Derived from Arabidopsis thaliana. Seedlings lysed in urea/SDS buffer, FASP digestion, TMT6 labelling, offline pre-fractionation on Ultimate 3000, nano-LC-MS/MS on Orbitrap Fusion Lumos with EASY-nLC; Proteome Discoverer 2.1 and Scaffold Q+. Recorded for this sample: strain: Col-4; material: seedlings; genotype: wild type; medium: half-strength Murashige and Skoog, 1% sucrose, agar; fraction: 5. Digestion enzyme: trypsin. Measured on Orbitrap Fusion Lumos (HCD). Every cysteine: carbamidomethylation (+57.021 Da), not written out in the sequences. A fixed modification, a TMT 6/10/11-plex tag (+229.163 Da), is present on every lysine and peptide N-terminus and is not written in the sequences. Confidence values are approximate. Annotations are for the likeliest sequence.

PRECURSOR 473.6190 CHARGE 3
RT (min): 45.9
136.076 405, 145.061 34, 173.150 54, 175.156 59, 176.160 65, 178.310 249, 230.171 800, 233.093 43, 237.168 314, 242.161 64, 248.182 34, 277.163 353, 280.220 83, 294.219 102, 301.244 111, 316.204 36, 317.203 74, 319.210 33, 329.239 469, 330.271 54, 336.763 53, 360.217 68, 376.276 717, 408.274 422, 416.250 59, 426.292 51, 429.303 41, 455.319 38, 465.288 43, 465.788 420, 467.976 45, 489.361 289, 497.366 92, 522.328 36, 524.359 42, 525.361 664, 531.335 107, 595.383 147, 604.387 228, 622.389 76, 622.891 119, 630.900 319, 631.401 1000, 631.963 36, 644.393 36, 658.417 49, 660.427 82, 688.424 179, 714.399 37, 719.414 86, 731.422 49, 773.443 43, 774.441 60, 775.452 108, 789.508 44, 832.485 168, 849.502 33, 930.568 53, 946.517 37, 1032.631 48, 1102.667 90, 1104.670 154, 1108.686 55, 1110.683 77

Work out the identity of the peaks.
ion	m/z
immonium Y	136.076
intact tag	230.171
y2++	237.168
a1	301.244
b1	329.239
y1	376.276
b2	426.292
y2-H2O	455.319
a3	497.366
b3	525.361
y4	644.393
a4	660.427
b4	688.424
y5-NH3	714.399
y5	731.422
b5	775.452
b6	832.485
b7	946.517

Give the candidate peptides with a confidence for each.
1) VPVYSGNPK | almost certain, 99%